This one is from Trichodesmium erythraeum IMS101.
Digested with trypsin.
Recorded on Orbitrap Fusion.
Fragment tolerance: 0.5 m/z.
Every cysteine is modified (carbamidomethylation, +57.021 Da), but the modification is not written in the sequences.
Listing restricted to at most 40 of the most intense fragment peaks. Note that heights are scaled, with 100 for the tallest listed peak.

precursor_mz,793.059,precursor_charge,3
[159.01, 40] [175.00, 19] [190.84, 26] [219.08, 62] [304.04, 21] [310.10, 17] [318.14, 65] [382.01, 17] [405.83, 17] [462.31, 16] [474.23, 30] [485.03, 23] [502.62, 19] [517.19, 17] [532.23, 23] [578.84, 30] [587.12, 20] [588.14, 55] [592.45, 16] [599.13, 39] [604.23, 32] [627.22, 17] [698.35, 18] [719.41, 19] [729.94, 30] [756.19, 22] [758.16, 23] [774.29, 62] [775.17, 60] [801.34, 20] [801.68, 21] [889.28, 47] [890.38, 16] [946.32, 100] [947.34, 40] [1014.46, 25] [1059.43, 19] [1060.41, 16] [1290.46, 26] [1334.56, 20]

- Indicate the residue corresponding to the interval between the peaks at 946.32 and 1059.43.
  The gap equals 113.11 and corresponds to leucine or isoleucine (L/I), which has a residue mass of 113.08.

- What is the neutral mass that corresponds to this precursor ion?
  2376.155 Da; that is (m/z − 1.00728) times 3.

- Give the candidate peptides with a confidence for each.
  AFVLPVAFGWDDLGDWNGLER
Certainty: 0.99
Other contenders: nothing close

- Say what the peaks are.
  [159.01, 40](imm W) [175.00, 19](y1) [190.84, 26](none) [219.08, 62](b2) [304.04, 21](y2) [310.10, 17](none) [318.14, 65](b3) [382.01, 17](none) [405.83, 17](none) [462.31, 16](none) [474.23, 30](y4) [485.03, 23](none) [502.62, 19](none) [517.19, 17](none) [532.23, 23](none) [578.84, 30](y10-H2O^2) [587.12, 20](none) [588.14, 55](y5) [592.45, 16](none) [599.13, 39](none) [604.23, 32](none) [627.22, 17](b6) [698.35, 18](b7) [719.41, 19](none) [729.94, 30](none) [756.19, 22](y6-H2O) [758.16, 23](none) [774.29, 62](y6) [775.17, 60](none) [801.34, 20](none) [801.68, 21](none) [889.28, 47](y7) [890.38, 16](y7 isotope) [946.32, 100](y8) [947.34, 40](y8 isotope) [1014.46, 25](none) [1059.43, 19](y9) [1060.41, 16](y9 isotope) [1290.46, 26](none) [1334.56, 20](none)

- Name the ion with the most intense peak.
  The peak at m/z 946.32 belongs to y8, i.e. the last 8 residues (GDWNGLER), charge 1+.

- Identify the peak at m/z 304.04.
  At m/z 304.04: y2, corresponding to the last 2 residues (ER), charge 1+.

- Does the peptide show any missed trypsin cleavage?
  Missed sites: 0.